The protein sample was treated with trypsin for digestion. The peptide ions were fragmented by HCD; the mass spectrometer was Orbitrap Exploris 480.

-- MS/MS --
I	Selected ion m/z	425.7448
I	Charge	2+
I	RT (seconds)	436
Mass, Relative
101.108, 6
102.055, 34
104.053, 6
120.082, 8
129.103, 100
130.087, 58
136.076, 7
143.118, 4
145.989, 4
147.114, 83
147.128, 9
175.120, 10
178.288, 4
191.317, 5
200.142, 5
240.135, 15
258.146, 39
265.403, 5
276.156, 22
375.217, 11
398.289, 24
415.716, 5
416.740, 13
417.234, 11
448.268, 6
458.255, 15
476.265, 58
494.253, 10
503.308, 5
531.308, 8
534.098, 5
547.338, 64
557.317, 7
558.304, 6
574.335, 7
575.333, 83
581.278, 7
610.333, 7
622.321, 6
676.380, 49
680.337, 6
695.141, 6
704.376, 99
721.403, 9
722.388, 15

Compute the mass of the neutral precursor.
The calculation (m/z − 1.00728) × 2 returns 849.475 Da.

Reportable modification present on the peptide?
No, none to report.

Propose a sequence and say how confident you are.
RAFTVEK - 90%

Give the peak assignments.
147.114: y1 | 276.156: y2 | 375.217: b3 | 476.265: b4 | 575.333: b5 | 704.376: b6 | 129.103: y1-H2O | 130.087: y1-NH3 | 258.146: y2-H2O | 458.255: b4-H2O | 557.317: b5-H2O | 558.304: b5-NH3 | 448.268: a4 | 547.338: a5 | 676.380: a6 | 416.740: parent-H2O++ | 417.234: parent-NH3++ | 101.108: Imm-K | 102.055: Imm-E | 120.082: Imm-F

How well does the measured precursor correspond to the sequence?
Error +4.9 ppm vs. calculated m/z 425.7427.

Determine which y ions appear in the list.
y1 and y2.

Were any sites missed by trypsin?
1 (after R1).